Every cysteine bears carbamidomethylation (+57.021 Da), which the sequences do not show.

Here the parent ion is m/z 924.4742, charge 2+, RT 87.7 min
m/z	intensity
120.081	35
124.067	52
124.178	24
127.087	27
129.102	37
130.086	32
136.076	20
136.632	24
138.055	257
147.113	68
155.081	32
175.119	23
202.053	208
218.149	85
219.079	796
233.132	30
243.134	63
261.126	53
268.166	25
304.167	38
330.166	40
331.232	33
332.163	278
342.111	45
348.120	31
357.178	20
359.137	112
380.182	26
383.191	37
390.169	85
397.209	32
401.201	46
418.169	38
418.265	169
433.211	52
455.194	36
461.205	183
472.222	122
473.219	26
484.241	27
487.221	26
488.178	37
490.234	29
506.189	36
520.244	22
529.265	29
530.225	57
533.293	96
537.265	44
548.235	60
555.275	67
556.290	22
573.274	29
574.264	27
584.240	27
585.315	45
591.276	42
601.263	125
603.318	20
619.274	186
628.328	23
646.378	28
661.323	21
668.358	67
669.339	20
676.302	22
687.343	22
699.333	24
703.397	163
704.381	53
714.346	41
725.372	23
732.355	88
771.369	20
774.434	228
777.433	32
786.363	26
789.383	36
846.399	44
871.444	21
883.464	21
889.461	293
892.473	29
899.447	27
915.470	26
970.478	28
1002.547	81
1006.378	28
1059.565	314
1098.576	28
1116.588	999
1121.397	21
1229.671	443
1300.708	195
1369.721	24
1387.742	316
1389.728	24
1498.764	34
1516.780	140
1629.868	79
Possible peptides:
1) AM(+15.99)IESALGGIDAGLDSLAK	99%
Mods: oxidation on M2
Monoisotopic mass: 1846.9346 Da
Error: -0.4 ppm
Matched intensity: 77%
Cleavages seen: 17 of 18
Peak annotations: y1-H2O = 129.102, y1-NH3 = 130.086, y1 = 147.113, b2-CH4SO = 155.081, y2 = 218.149, b2 = 219.079, int M(+15.99)I-CO = 233.132, int IE = 243.134, int M(+15.99)I = 261.126, b3-CH4SO = 268.166, a3 = 304.167, int IES = 330.166, y3 = 331.232, b3 = 332.163, int GIDA = 357.178, int M(+15.99)IE = 390.169, b4-CH4SO = 397.209, int IESA = 401.201, y4 = 418.265, a4 = 433.211, b4 = 461.205, b5-CH4SO = 484.241, a5 = 520.244, b5-H2O = 530.225, y5 = 533.293, b5 = 548.235, b6-CH4SO = 555.275, a6 = 591.276, b6-H2O = 601.263, b6 = 619.274, y6 = 646.378, b7-CH4SO = 668.358, y7 = 703.397, b7-H2O = 714.346, b7 = 732.355, b8-H2O = 771.369, y8 = 774.434, b8 = 789.383, b9 = 846.399, y9-H2O = 871.444, y9 = 889.461, prec-CH4SO(2+) = 892.473, prec-H2O(2+) = 915.470, y10 = 1002.547, y11 = 1059.565, y12-H2O = 1098.576, y12 = 1116.588, y13 = 1229.671, y14 = 1300.708, y15-H2O = 1369.721, y15 = 1387.742, y16-H2O = 1498.764, y16 = 1516.780, y17 = 1629.868

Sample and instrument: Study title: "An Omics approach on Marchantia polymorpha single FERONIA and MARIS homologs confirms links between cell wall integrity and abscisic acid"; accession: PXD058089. This sample is of Marchantia polymorpha origin. Sample details: run type: fraction series; material: thallus with rhizoids; pooled conditions: Tak-1, Tak-2, Mpfer-1, Mpmri-1; extract: strong cation exchange fractionation; fraction: SCX fraction 5. Digestion was done with trypsin. Fragmentation: HCD; instrument: Q Exactive Plus.